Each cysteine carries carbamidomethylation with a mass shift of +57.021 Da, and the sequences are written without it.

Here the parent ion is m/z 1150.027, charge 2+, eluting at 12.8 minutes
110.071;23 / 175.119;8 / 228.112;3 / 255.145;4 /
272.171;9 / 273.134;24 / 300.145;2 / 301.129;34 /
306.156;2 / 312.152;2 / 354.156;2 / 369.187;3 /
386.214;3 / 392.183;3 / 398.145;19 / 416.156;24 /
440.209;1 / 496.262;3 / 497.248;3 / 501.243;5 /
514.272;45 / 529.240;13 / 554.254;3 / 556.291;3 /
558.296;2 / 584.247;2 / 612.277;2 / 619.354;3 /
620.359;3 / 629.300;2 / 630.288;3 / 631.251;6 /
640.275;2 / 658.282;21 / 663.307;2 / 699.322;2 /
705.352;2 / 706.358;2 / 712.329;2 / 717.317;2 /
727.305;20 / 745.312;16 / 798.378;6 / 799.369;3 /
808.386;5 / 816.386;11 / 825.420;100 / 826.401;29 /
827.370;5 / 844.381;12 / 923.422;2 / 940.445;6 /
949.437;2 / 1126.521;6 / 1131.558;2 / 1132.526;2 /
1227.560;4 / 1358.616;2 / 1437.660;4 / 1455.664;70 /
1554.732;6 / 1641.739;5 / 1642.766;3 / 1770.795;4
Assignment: HYDLESVPMTWDPVDQNPR, secure
Explained intensity: 85%
Precursor neutral mass: 2298.039 Da
Assigned peaks:
  110.071 imm. H
  175.119 y1
  255.145 y2-NH3
  272.171 y2
  273.134 a2
  301.129 b2
  369.187 y3-NH3
  386.214 y3
  392.183 YDL internal
  398.145 b3-H2O
  416.156 b3
  440.209 PVDQ internal
  496.262 y4-H2O
  497.248 y4-NH3
  501.243 a4
  514.272 y4
  529.240 b4
  554.254 PVDQN internal
  612.277 y5-NH3
  629.300 y5
  630.288 a5
  631.251 PMTWD internal
  640.275 b5-H2O
  658.282 b5
  717.317 a6
  727.305 b6-H2O
  745.312 b6
  808.386 y7-NH3
  816.386 a7
  825.420 y7
  844.381 b7
  923.422 b8-H2O
  940.445 y8
  1126.521 y9
  1358.616 y11
  1437.660 y12-H2O
  1455.664 y12
  1554.732 y13
  1770.795 y15

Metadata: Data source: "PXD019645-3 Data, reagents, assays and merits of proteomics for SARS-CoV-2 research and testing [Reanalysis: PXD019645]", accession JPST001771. Cleavage enzyme: trypsin. Recorded on Orbitrap Fusion Lumos.